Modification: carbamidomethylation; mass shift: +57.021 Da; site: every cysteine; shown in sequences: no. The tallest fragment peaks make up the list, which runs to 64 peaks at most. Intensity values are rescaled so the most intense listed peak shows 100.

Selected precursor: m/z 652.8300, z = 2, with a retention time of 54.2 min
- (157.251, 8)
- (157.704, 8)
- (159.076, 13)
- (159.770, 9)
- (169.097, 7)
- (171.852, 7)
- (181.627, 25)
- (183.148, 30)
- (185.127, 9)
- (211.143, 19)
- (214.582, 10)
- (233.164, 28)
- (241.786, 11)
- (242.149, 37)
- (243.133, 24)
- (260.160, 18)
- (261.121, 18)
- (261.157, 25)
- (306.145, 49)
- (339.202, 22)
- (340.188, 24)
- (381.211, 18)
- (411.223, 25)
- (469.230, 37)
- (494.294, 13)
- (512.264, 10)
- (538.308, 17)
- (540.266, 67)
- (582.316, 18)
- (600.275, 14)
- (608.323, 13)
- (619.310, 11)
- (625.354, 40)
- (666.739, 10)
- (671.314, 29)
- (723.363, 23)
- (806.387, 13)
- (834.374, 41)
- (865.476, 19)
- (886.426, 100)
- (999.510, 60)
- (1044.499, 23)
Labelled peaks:
381.211	y_3 +FSK
494.294	y_4 +I
723.363	y_6 +ND
886.426	y_7 +Y
999.510	y_8 +L
159.076	b_2 +TG
306.145	b_3 +F
Plausible peptides:
1. TGFLYNDIFSK, probability 99%
Mods: none
Precursor error: +0.5 ppm
Matched intensity: 28%
Backbone bonds with an ion: 6 of 10
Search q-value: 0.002
Protein: V-type proton ATPase subunit a, vacuolar isoform (VPH1, P32563)
Termini: one end was not made by the enzyme
Stretches of unproven order: T1-G2, N6-D7, F9-K11

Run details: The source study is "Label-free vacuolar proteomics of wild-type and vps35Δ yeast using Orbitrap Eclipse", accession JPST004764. Origin (species): Saccharomyces cerevisiae. The sample: strain: BY4741; material: isolated vacuoles; genotype: wild type; time: stationary phase. Proteins were cut into peptides with trypsin. Setup: Orbitrap Eclipse, HCD.